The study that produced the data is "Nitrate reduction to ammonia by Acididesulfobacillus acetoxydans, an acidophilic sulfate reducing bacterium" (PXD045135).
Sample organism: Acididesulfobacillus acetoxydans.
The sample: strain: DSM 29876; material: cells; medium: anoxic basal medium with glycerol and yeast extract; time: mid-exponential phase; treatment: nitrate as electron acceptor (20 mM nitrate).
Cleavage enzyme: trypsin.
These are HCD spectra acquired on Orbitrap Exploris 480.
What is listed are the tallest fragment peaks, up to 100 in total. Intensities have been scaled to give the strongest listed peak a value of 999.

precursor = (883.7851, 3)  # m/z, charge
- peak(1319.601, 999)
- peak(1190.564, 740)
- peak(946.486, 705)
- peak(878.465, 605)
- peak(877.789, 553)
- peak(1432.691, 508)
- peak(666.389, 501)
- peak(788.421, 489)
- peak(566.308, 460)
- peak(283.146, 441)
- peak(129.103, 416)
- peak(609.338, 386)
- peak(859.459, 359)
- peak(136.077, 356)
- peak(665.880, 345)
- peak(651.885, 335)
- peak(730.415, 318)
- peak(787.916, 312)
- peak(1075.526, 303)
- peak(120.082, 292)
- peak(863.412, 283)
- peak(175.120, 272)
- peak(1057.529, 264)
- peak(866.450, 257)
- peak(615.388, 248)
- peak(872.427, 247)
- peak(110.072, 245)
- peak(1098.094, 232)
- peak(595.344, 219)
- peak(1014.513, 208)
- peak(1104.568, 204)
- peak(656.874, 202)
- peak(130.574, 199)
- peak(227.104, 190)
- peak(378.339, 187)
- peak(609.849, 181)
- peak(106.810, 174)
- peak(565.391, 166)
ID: YFVRPKPESLLEDESEDELVVR
Reliability: almost certain
Next best: none
Molecular formula: C118H185N29O40; Calculated mass: 2648.3334 Da; Mass error: +0.0 ppm; Taxon: Acididesulfobacillus acetoxydans; Observed mass: 2648.333 Da
Assigned peaks: 120.08 imm. F, 136.08 imm. Y, 175.12 y1, 227.10 PE internal, 283.15 a2, 566.31 b4, 609.34 b10^2+, 615.39 y5, 656.87 b11-H2O^2+, 665.88 b11^2+, 730.42 y6, 787.92 b13^2+, 788.42 b13^2+ 13C, 859.46 y7, 872.43 y15-H2O^2+, 877.79 prec-H2O^3+, 946.49 y8, 1057.53 y9-H2O, 1075.53 y9, 1104.57 b9, 1190.56 y10, 1319.60 y11, 1432.69 y12